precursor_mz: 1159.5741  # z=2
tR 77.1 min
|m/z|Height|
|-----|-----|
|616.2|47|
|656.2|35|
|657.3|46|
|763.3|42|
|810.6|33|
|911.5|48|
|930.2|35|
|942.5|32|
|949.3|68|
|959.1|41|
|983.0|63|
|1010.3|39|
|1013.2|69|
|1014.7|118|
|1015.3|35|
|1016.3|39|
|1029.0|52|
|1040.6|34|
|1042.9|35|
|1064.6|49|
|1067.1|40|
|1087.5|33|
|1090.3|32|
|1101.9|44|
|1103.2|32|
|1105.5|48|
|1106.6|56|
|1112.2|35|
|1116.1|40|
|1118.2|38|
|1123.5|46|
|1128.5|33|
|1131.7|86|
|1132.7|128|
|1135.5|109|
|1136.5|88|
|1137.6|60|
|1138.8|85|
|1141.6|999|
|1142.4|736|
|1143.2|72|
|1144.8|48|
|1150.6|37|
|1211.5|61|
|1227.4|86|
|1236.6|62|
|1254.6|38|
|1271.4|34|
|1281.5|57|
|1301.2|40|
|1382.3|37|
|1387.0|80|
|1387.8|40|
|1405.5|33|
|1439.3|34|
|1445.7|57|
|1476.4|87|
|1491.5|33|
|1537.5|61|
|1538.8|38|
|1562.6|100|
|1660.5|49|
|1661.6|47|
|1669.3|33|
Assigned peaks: 616.2 [y5]; 763.3 [y6]; 942.5 [b10]; 949.3 [y8]; 1135.5 [y10]; 1136.5 [y10 isotope]; 1491.5 [y13]; 1537.5 [b16-H2O]; 1562.6 [y14]
Top hit: LAGGC[Carbamidomethyl]PSIADQLSVDAFLEQAR, fairly high, 90%
Molecular formula: C99H160N28O34S; Theoretical neutral mass: 2317.1372 Da; Explained intensity: 12%; Cleavages seen: 7 of 21; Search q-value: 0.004; Observed mass: 2317.134 Da

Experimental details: Digestion enzyme: trypsin. MS2 fragmentation method: CID. The fragment scans are low resolution (about ±0.5 m/z).